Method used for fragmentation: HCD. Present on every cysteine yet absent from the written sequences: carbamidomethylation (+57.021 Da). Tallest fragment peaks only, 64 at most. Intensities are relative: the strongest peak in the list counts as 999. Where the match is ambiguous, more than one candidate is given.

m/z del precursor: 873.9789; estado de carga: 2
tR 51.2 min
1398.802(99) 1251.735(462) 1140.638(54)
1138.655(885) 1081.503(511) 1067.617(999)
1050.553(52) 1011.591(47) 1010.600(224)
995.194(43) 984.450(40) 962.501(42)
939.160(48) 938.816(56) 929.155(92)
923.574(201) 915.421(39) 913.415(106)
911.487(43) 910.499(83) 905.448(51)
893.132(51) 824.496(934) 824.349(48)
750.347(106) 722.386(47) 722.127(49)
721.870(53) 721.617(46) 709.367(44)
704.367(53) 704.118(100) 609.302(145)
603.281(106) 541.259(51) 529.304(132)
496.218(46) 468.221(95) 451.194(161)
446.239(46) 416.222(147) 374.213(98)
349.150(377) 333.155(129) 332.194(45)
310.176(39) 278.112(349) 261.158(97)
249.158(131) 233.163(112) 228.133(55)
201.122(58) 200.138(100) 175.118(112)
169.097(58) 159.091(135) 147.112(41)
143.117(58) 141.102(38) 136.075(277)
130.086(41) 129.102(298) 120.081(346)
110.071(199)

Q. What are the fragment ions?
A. 175.118 is y1, 416.222 is y4, 529.304 is y5, 824.496 is y8, 923.574 is y9, 1010.600 is y10, 1067.617 is y11, 1138.655 is y12, 1251.735 is y13, 1398.802 is y14, 278.112 is b2, 349.150 is b3, 496.218 is b4, 609.302 is b5, 905.448 is b9-H2O, 468.221 is a4, 233.163 is FL-CO internal, 261.158 is FL internal, 332.194 is AFL internal, 333.155 is NAF internal, 446.239 is NAFL internal, 120.081 is F immonium, 136.075 is Y immonium

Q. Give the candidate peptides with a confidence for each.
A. YNAFLAGSVPVVLGPSR [confident]

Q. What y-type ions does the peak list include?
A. y1, y4, y5, y8, y9, y10, y11, y12, y13 and y14.

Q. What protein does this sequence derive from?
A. 4-galactosyl-N-acetylglucosaminide 3-alpha-L-fucosyltransferase 9 (FUT9, Q9Y231), residues 258 to 274.